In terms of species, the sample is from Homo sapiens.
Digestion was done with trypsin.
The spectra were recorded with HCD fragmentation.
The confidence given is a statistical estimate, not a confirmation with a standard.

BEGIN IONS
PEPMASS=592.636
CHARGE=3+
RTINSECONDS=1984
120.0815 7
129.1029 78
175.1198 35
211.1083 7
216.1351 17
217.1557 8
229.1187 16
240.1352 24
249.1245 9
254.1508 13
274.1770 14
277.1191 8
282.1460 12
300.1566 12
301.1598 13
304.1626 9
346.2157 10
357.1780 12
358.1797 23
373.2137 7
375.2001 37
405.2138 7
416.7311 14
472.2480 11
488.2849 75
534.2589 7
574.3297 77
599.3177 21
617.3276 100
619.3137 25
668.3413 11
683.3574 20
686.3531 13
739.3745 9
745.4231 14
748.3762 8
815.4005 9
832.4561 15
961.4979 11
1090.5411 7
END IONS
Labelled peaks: 175.1198 is y1 | 304.1626 is y2 | 375.2001 is y3 | 488.2849 is y4 | 617.3276 is y5 | 745.4231 is y6 | 373.2137 is y6 2+ | 832.4561 is y7 | 416.7311 is y7 2+ | 961.4979 is y8 | 1090.5411 is y9 | 619.3137 is y10 2+ | 683.3574 is y11 2+ | 282.1460 is b3 | 686.3531 is b6 | 815.4005 is b7 | 599.3177 is y5-H2O | 472.2480 is y8-H2O 2+ | 668.3413 is b6-H2O | 254.1508 is a3 | 211.1083 is int VE-H2O | 216.1351 is int SK | 229.1187 is int VE | 249.1245 is int FE-CO | 277.1191 is int FE | 300.1566 is int AVE | 405.2138 is int EKF | 534.2589 is int EKFE | 120.0815 is imm(F)
ID: [-17.0265]-QAVEKFEESKELAER (99%)
Modifications: cyclisation to pyroglutamate on the N-terminus; Elemental formula: C77H122N20O28; Theoretical neutral mass: 1774.8737 Da; Share of listed intensity explained: 67%; Precursor neutral mass: 1774.886 Da